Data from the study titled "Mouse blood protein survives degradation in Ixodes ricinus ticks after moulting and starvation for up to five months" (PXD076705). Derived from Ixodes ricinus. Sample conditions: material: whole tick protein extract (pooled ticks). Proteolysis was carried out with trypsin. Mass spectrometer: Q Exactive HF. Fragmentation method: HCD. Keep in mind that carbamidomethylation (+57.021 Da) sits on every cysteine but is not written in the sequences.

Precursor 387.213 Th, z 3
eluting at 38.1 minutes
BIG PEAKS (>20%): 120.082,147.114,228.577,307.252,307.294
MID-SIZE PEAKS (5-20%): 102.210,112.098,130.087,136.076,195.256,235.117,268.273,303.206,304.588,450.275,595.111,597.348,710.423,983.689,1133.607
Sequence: NTPHIFFGVK [high]
Monoisotopic mass: 1158.6186 Da
Share of listed intensity explained: 35%
Cleavages seen: 5 of 9
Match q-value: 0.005
Protein: Putative vitellogenin-1 (V5H340)
Precursor neutral mass: 1158.617 Da
Residues the ladder does not order: N1-H4, G8-V9
Fragment ions: 147.114 is y1; 303.206 is y3; 450.275 is y4; 597.348 is y5; 710.423 is y6; 130.087 is y1-NH3; 120.082 is immonium F